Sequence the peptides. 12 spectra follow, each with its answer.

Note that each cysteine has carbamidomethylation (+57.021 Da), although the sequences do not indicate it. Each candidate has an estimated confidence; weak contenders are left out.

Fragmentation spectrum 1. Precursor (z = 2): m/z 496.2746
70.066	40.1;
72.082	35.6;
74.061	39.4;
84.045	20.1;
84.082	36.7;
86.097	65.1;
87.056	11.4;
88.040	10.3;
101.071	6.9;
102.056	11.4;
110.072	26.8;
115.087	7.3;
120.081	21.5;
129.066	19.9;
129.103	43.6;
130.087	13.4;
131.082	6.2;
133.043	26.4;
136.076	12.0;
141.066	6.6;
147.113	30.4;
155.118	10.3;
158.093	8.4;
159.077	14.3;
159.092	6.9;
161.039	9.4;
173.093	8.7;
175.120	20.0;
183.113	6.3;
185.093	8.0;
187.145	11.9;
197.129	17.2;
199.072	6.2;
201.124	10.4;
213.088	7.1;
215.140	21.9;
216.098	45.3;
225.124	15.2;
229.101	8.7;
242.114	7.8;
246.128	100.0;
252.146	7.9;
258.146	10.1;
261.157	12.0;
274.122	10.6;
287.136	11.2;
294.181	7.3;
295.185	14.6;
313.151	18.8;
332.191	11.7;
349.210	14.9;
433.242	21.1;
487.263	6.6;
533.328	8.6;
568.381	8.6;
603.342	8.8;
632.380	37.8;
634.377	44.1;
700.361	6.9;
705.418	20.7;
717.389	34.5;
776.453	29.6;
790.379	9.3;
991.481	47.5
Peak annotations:
147.113: y1 +K
349.210: y3 +TT
533.328: y5 +AL
634.377: y6 +T
705.418: y7 +A
776.453: y8 +A
216.098: b2 +TN
287.136: b3 +A
129.103: y1-H2O
130.087: y1-NH3
199.072: b2-NH3
74.061: a1
84.082: immonium K-NH3
86.097: immonium L/I
87.056: immonium N
Interpretation: TNAATALTTK
Posterior probability: 99%

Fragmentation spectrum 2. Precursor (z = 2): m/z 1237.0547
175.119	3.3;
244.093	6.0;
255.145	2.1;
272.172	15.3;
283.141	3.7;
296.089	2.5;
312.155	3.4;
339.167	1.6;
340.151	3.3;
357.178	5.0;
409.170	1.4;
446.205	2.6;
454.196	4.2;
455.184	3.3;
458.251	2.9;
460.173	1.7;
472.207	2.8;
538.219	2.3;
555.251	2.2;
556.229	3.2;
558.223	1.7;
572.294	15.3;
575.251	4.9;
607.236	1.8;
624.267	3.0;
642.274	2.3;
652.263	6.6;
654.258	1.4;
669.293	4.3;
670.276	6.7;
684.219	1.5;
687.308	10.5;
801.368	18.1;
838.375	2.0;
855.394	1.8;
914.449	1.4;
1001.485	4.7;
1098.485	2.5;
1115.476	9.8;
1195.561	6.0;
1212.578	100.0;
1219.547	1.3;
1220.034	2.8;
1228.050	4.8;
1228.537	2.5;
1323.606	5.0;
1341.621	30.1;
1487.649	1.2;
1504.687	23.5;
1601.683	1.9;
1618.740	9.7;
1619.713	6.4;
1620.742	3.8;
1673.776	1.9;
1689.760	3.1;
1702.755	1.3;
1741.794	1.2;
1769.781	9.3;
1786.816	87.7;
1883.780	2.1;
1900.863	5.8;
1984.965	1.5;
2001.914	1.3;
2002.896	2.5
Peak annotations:
175.119: y1 +R
272.172: y2 +P
458.251: y3 +W
572.294: y4 +N
801.368: y6 +ND
914.449: y7 +I
1001.485: y8 +S
1212.578: y10 +PN
1341.621: y11 +E
1504.687: y12 +Y
1618.740: y13 +N
1689.760: y14 +A
1900.863: y16 +NP
2001.914: y17 +T
244.093: b2 +QD
357.178: b3 +I
472.207: b4 +D
855.394: b8
1786.816: b16
255.145: y2-NH3
1098.485: y9-NH3
1195.561: y10-NH3
1323.606: y11-H2O
1487.649: y12-NH3
1601.683: y13-NH3
339.167: b3-H2O
340.151: b3-NH3
454.196: b4-H2O
455.184: b4-NH3
555.251: b5-H2O
556.229: b5-NH3
669.293: b6-H2O
670.276: b6-NH3
1115.476: b10-NH3
1769.781: b16-NH3
1228.050: prec-H2O++
1228.537: prec-NH3++
283.141: internal NPA
446.205: internal PANY
575.251: internal PANYE
Interpretation: QDIDTNPANYEPNSINDNWPR
Posterior probability: 99%

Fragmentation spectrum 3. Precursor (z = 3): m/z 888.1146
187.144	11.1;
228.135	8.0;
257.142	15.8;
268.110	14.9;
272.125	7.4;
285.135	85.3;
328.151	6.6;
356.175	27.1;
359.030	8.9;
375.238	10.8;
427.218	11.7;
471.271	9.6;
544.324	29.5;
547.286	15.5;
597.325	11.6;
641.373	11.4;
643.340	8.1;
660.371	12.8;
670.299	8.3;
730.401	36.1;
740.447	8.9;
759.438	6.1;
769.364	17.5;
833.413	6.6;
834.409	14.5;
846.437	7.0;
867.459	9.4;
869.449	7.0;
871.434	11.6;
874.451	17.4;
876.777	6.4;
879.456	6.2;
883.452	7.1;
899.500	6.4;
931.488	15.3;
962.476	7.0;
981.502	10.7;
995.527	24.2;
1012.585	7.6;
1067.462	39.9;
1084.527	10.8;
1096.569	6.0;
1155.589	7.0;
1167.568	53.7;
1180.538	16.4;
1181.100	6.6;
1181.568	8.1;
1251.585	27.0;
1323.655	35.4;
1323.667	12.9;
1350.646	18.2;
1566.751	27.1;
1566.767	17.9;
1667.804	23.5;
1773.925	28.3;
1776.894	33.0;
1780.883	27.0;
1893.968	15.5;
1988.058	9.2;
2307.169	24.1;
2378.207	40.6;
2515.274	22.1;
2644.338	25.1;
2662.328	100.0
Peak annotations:
544.324: y6
730.401: y7 +W
867.459: y8 +H
981.502: y9 +N
1167.568: y11 +GE
1323.655: y13 +GV
1566.751: y15 +GW
1667.804: y16 +T
834.409: y16++
1780.883: y17 +L
1893.968: y18 +L
2307.169: y22
2378.207: y23 +A
2515.274: y24 +H
285.135: b2 +FH
356.175: b3 +A
670.299: b6 +GQE
769.364: b7 +V
995.527: b9 +LL
1096.569: b10 +T
1181.100: y23-NH3++
257.142: a2
2662.328: prec
228.135: internal GGL
Interpretation: FHAGQEVLLTGWGVGENHWGGLAAR
Posterior probability: 99%

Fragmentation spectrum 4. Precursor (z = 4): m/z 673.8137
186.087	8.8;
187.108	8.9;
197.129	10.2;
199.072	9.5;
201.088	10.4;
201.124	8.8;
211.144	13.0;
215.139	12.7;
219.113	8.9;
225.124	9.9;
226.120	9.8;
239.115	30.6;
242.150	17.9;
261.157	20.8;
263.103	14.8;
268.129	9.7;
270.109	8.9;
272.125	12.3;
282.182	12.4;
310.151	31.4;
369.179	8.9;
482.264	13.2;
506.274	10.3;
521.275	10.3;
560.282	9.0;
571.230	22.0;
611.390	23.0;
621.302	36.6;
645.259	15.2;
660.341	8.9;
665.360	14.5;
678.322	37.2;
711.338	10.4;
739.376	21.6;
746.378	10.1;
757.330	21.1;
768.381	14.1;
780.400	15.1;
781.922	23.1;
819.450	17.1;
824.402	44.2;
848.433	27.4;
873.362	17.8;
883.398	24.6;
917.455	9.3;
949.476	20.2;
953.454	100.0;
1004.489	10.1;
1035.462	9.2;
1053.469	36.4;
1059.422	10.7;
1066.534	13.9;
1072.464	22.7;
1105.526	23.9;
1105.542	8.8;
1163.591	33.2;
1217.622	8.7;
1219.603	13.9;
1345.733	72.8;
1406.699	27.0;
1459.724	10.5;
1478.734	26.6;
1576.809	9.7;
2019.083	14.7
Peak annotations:
201.088: y4+++
873.362: y7 +ANS
1072.464: y9 +AQ
757.330: y12++ +YMF
824.402: b7
1066.534: b9 +IE
Interpretation: LNRNPNDIELYMFAQANSEHCR
Posterior probability: 90%

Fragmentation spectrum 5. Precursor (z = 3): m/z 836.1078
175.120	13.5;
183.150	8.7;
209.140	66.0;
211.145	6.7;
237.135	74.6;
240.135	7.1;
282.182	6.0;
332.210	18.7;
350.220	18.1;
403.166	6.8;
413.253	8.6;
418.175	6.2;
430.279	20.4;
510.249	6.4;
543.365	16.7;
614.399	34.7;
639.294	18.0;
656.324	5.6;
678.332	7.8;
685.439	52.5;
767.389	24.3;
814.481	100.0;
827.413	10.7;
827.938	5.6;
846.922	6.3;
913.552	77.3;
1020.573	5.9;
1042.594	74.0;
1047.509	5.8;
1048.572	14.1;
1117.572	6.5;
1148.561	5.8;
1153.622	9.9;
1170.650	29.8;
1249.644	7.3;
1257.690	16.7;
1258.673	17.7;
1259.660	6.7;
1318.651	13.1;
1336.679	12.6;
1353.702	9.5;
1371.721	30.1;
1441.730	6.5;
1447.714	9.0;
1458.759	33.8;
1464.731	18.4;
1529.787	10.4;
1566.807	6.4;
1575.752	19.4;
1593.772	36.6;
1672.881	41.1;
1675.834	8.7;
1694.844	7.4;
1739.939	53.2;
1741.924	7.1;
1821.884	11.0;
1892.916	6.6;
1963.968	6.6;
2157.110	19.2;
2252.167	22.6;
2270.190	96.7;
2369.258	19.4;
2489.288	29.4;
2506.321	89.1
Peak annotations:
175.120: y1 +R
430.279: y4 +ALA
543.365: y5 +I
614.399: y6 +A
685.439: y7 +A
814.481: y8 +E
913.552: y9 +V
1042.594: y10 +E
1170.650: y11 +Q
1257.690: y12 +S
1371.721: y13 +N
1458.759: y14 +S
1529.787: y15 +A
1739.939: y17 +PL
2157.110: y20 +CEK
2270.190: y21 +I
2369.258: y22 +V
237.135: b2 +HV
350.220: b3 +I
510.249: b4 +C
639.294: b5 +E
767.389: b6 +K
1048.572: b9 +PLA
1249.644: b11 +SN
1336.679: b12 +S
1464.731: b13 +Q
1593.772: b14 +E
846.922: b15++ +V
1821.884: b16 +E
1892.916: b17 +A
1963.968: b18 +A
413.253: y4-NH3
1153.622: y11-NH3
1353.702: y13-H2O
1441.730: y14-NH3
2252.167: y21-H2O
332.210: b3-H2O
1117.572: b10-H2O
1318.651: b12-H2O
1447.714: b13-NH3
1575.752: b14-H2O
1675.834: b15-NH3
209.140: a2
1020.573: a9
2506.321: prec
183.150: internal PL-CO
211.145: internal PL
282.182: internal PLA
403.166: internal ICE
418.175: internal CEK
Interpretation: HVICEKPLASNSQEVEAAIALAR
Posterior probability: 99%

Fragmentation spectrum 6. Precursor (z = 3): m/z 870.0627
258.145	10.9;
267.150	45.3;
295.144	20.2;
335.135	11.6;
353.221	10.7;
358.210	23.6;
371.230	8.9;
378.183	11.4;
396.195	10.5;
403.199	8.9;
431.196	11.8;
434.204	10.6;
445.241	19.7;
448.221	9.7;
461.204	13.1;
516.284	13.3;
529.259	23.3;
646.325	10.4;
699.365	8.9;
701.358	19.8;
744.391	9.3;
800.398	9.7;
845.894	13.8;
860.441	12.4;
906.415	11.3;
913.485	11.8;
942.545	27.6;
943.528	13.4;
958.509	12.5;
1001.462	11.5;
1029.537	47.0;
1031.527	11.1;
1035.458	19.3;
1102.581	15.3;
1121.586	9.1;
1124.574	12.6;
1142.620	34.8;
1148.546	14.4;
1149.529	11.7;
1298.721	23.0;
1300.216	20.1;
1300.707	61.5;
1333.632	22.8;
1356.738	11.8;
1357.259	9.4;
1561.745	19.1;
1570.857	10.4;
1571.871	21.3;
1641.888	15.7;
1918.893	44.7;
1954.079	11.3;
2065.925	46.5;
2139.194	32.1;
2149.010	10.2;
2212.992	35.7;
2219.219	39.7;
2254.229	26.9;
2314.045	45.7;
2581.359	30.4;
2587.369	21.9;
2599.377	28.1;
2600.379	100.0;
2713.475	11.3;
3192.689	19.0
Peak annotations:
906.415: y8
1035.458: y9 +E
1148.546: y10 +L
1333.632: y12 +NA
1561.745: y14 +DI
845.894: y15++ +E
1918.893: y17 +DI
2065.925: y18 +M[Oxidation]
2212.992: y19 +F
2314.045: y20 +T
295.144: b2 +FF
396.195: b3 +T
516.284: y5-NH3
2149.010: y19-CH4SO
378.183: b3-H2O
267.150: a2
Interpretation: FFTFM[Oxidation]DIEDINALEEEDKNSGK
Posterior probability: 90%

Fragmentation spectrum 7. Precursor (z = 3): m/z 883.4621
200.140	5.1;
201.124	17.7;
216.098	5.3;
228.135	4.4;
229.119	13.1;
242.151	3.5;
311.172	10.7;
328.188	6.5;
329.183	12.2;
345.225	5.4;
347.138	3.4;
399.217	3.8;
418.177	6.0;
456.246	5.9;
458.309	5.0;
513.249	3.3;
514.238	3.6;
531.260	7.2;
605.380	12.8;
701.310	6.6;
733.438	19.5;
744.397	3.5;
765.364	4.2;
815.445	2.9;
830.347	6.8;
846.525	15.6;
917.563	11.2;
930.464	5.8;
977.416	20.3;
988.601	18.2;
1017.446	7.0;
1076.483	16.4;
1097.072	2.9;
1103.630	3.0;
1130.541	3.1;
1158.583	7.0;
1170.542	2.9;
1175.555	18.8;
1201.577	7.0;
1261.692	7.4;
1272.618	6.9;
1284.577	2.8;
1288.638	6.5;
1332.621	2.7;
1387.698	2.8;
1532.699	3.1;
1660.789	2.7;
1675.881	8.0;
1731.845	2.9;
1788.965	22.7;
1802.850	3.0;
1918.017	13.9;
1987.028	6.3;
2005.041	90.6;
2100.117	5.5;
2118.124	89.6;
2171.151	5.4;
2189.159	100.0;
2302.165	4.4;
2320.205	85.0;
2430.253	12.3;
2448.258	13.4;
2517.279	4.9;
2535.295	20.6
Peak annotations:
345.225: y3 +AVR
458.309: y4 +I
605.380: y5 +F
733.438: y6 +Q
846.525: y7 +L
917.563: y8 +A
988.601: y9 +A
1103.630: y10 +D
1261.692: y12 +TG
1675.881: y15 +REE
1788.965: y16 +L
1918.017: y17 +E
2005.041: y18 +S
2118.124: y19 +I
2189.159: y20 +A
2320.205: y21 +M
2448.258: y22 +Q
2535.295: y23 +S
201.124: b2 +LS
329.183: b3 +Q
531.260: b5 +MA
1387.698: b12
1660.789: b15 +TGD
1731.845: b16 +A
1802.850: b17 +A
1987.028: y18-H2O
2100.117: y19-H2O
2171.151: y20-H2O
2430.253: y22-H2O
2517.279: y23-H2O
311.172: b3-H2O
513.249: b5-H2O
514.238: b5-NH3
216.098: internal SQ
242.151: internal LQ
347.138: internal SQM
418.177: internal SQMA
Interpretation: LSQMAISELREETGDAALQFIAVR
Posterior probability: 99%

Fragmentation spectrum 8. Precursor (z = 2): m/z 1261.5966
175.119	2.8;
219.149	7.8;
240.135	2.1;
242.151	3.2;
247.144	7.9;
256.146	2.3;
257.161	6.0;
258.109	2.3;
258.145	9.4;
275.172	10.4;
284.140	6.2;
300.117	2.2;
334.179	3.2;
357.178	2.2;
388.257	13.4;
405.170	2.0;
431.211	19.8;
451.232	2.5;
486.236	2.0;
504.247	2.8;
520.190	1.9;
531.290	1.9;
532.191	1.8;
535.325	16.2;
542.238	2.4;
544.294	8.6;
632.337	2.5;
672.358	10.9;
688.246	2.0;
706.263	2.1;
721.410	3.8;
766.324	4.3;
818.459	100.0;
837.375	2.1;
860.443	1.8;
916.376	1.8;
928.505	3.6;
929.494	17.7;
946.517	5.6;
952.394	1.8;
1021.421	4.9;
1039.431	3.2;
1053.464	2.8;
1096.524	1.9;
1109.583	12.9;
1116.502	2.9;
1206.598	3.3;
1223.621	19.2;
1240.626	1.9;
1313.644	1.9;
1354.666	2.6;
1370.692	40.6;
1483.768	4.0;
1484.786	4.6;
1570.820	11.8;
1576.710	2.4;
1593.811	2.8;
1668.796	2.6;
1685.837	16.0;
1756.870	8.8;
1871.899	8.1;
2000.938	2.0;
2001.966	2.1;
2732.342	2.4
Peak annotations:
275.172: y2 +QK
388.257: y3 +I
535.325: y4 +F
721.410: y5 +W
818.459: y6 +P
946.517: y7 +Q
1109.583: y8 +Y
1223.621: y9 +N
1370.692: y10 +F
1483.768: y11 +I
1570.820: y12 +S
1685.837: y13 +D
1756.870: y14 +A
1871.899: y15 +D
2000.938: y16 +E
247.144: b2 +VF
334.179: b3 +S
766.324: b7
837.375: b8 +A
952.394: b9 +D
1039.431: b10 +S
257.161: y2-H2O
258.145: y2-NH3
929.494: y7-NH3
1206.598: y9-NH3
1668.796: y13-NH3
504.247: b5-H2O
1021.421: b10-H2O
219.149: a2
242.151: internal IQ
256.146: internal PW-CO
284.140: internal PW
431.211: internal PWF
544.294: internal PWFI
Interpretation: VFSSTEDADSIFNYQPWFIQK
Posterior probability: 99%

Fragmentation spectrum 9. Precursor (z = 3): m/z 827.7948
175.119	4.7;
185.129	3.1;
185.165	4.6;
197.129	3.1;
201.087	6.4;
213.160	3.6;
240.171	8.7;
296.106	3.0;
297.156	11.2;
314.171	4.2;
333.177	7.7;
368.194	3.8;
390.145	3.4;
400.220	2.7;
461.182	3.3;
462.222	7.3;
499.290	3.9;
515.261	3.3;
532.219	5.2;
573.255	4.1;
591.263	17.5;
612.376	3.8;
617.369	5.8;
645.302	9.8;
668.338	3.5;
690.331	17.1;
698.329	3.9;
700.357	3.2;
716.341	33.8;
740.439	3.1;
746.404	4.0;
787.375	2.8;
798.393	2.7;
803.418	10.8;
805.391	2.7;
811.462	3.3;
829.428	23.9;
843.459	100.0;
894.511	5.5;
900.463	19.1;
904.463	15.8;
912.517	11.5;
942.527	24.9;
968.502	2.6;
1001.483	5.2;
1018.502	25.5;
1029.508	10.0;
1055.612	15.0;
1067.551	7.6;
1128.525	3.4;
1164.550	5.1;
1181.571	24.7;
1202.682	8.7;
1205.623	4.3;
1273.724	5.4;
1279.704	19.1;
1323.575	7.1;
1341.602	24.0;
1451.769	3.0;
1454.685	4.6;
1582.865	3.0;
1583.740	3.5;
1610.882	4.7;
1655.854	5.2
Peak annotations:
175.119: y1 +R
617.369: y5
746.404: y6 +E
843.459: y7 +P
942.527: y8 +V
1055.612: y9 +L
1202.682: y10 +F
1273.724: y11 +A
213.160: b2 +LV
499.290: b6
612.376: b7 +L
740.439: b8 +Q
811.462: b9 +A
912.517: b10 +T
1279.704: b14
400.220: y3-NH3
894.511: b10-H2O
185.165: a2
297.156: internal PAQ
368.194: internal PAQA
515.261: internal PAQAF
Interpretation: LVSAGALQATPAQAFLVPEVTLER
Posterior probability: 99%

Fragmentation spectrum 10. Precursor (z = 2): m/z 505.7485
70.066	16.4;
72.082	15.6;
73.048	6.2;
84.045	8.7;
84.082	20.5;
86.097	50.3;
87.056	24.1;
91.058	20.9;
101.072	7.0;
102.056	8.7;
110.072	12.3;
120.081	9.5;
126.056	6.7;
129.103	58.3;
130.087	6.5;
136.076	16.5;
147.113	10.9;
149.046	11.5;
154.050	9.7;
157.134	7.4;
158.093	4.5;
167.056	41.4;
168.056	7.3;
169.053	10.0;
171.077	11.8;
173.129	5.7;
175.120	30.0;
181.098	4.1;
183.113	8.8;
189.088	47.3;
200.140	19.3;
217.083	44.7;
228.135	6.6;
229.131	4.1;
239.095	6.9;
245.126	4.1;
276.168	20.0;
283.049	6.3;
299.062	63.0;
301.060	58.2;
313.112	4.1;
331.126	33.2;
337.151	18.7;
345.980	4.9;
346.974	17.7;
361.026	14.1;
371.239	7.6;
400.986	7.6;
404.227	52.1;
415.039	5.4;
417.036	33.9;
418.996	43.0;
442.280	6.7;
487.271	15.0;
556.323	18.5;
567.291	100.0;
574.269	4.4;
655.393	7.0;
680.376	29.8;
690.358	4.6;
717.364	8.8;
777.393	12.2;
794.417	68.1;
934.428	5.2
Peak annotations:
175.120: y1 +R
404.227: y4 +SAA
567.291: y5 +Y
680.376: y6 +L
794.417: y7 +N
217.083: b2 +SE
331.126: b3 +N
158.093: y1-NH3
229.131: y2-NH3
777.393: y7-NH3
313.112: b3-H2O
189.088: a2
84.045: immonium E-H2O
86.097: immonium L/I
87.056: immonium N
102.056: immonium E
136.076: immonium Y
Interpretation: SENLYSAAR
Posterior probability: 99%

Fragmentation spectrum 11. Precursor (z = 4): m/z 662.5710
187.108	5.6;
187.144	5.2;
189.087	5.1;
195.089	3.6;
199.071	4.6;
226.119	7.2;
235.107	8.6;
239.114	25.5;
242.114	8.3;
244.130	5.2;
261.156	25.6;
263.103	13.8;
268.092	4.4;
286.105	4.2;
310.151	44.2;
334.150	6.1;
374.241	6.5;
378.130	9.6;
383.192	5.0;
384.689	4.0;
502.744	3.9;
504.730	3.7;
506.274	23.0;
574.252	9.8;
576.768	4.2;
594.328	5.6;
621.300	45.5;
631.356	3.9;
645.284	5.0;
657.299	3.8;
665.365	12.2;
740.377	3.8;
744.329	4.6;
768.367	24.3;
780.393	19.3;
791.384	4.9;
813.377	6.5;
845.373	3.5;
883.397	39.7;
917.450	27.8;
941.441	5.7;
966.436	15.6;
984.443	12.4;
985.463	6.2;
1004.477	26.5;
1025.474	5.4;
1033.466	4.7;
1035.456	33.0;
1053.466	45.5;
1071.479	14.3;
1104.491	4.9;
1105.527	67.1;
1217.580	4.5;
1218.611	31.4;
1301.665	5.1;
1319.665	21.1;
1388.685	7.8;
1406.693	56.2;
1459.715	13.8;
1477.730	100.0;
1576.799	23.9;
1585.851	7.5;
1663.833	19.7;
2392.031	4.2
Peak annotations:
261.156: y2 +NK
374.241: y3 +I
594.328: y5 +GY
665.365: y6 +A
780.393: y7 +D
917.450: y8 +H
1004.477: y9 +S
502.744: y9++
1105.527: y10 +T
1218.611: y11 +I
1319.665: y12 +T
1406.693: y13 +S
1477.730: y14 +A
1576.799: y15 +V
1663.833: y16 +S
239.114: b2 +TH
310.151: b3 +A
506.274: b5 +PV
621.300: b6 +D
768.367: b7 +F
384.689: b7++
883.397: b8 +D
984.443: b9 +T
1071.479: b10 +S
244.130: y2-NH3
1388.685: y13-H2O
1459.715: y14-H2O
966.436: b9-H2O
1053.466: b10-H2O
576.768: b11-H2O++
740.377: a7
187.108: internal SV
189.087: internal TS
235.107: internal DF-CO
263.103: internal DF
378.130: internal DFD
383.192: internal APVD
574.252: internal PVDFD
Interpretation: THAPVDFDTSVASTITSHDAGYINK
Posterior probability: 99%

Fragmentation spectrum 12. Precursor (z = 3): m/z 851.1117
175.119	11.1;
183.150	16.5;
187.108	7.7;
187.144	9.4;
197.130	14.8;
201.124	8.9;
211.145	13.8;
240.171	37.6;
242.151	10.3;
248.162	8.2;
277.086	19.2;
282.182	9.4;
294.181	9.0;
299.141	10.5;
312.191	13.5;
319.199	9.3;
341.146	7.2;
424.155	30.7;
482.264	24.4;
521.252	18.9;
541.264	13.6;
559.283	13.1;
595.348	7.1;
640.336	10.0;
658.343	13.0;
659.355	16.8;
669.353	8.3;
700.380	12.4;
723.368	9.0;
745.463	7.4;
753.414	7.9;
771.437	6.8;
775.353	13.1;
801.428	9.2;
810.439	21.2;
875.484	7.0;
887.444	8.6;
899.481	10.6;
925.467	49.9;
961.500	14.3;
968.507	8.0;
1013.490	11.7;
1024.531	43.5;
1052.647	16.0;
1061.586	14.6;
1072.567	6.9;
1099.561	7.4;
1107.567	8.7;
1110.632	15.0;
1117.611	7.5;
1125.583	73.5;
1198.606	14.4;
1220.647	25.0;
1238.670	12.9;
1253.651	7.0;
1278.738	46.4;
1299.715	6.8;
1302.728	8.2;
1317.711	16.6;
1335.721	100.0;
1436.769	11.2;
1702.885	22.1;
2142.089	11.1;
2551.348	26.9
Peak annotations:
248.162: y2 +TK
319.199: y3 +A
482.264: y4 +Y
595.348: y5 +I
810.439: y7 +NT
925.467: y8 +D
1024.531: y9 +V
1125.583: y10 +T
1238.670: y11 +L
1335.721: y12 +P
1436.769: y13 +T
187.108: b2 +VS
658.343: b7
899.481: b9 +LQ
1107.567: y10-H2O
1220.647: y11-H2O
1317.711: y12-H2O
659.355: y12-H2O++
282.182: b3-H2O
640.336: b7-H2O
753.414: b8-H2O
968.507: b10-H2O
1198.606: b12-H2O
183.150: internal PL-CO
201.124: internal SL
211.145: internal PL
242.151: internal LQ
294.181: internal TPL-H2O
312.191: internal TPL
Interpretation: VSLETGALQSETPLTVDNTIYATK
Posterior probability: 99%

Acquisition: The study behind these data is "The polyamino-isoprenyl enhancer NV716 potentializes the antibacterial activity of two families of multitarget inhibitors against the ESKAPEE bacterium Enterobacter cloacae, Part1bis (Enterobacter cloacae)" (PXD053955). Organism(s): Enterobacter cloacae. Cells treated overnight with probe plus NV716 were bead-lysed, clicked to desthiobiotin-PEG3-azide and enriched on streptavidin. Proteins ran briefly into a NuPAGE gel and were trypsin digested. LC-MS/MS ran on a Q Exactive Plus with HCD, label-free quantification. Protein digestion was performed with trypsin. Source instrument: Q Exactive Plus. Charge deconvolution was applied to those fragments whose charge was readable.